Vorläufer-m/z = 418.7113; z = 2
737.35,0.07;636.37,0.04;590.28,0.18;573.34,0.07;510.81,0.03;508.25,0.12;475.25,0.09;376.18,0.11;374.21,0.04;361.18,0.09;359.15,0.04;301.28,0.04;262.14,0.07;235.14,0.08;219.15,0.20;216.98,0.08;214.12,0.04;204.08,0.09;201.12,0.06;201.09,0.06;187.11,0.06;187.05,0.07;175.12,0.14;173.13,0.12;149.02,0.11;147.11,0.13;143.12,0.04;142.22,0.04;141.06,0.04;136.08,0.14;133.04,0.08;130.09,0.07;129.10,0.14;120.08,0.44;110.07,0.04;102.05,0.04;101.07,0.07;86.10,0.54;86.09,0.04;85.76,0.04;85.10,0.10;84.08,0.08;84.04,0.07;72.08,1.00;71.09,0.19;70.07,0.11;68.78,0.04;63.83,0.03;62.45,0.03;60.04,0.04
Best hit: VFDVNDK
Assignment confidence: confident, 99%
Mods: none; Calculated mass: 835.4076 Da; Precursor error: +0.6 ppm; Bonds covered: 6 of 6; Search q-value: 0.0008; Taxon: Homo sapiens; Measured neutral mass: 835.408 Da; Residues the ladder does not order: none
Labelled peaks:
737.35,0.07 y6;636.37,0.04 ?;590.28,0.18 y5;573.34,0.07 ?;510.81,0.03 ?;508.25,0.12 ?;475.25,0.09 y4;376.18,0.11 y3;374.21,0.04 ?;361.18,0.09 ?;359.15,0.04 y3-NH3;301.28,0.04 ?;262.14,0.07 y2;235.14,0.08 ?;219.15,0.20 a2;216.98,0.08 ?;214.12,0.04 int. VN;204.08,0.09 ?;201.12,0.06 ?;201.09,0.06 ?;187.11,0.06 ?;187.05,0.07 ?;175.12,0.14 ?;173.13,0.12 ?;149.02,0.11 ?;147.11,0.13 y1;143.12,0.04 ?;142.22,0.04 ?;141.06,0.04 ?;136.08,0.14 ?;133.04,0.08 ?;130.09,0.07 y1-NH3;129.10,0.14 y1-H2O;120.08,0.44 imm. F;110.07,0.04 ?;102.05,0.04 ?;101.07,0.07 ?;86.10,0.54 ?;86.09,0.04 ?;85.76,0.04 ?;85.10,0.10 ?;84.08,0.08 imm. K-NH3;84.04,0.07 ?;72.08,1.00 imm. V;71.09,0.19 ?;70.07,0.11 ?;68.78,0.04 ?;63.83,0.03 ?;62.45,0.03 ?;60.04,0.04 ?

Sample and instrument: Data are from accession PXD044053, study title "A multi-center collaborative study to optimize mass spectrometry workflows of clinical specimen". Organism of origin: Homo sapiens. Proteolysis was carried out with trypsin. Fragmentation type: HCD.